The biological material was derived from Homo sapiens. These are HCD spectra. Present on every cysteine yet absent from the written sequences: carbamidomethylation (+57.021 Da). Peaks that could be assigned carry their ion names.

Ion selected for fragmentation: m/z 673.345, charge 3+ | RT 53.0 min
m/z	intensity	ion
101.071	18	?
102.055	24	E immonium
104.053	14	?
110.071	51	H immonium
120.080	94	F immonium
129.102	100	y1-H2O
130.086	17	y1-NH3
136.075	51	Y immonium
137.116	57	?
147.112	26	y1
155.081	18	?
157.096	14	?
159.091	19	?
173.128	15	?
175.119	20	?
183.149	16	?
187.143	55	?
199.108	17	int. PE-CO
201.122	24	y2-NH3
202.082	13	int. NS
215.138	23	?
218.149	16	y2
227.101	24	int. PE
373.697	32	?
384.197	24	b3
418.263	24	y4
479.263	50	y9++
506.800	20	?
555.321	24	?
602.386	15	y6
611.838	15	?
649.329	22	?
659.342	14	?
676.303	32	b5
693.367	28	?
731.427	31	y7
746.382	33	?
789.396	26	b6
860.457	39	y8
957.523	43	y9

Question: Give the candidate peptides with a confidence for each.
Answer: {"VFHYEIANSPEEAISLAK": "99%"}

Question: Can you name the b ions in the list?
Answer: b3, b5 and b6.

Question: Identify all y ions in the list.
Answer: y1, y2, y4, y6, y7, y8 and y9.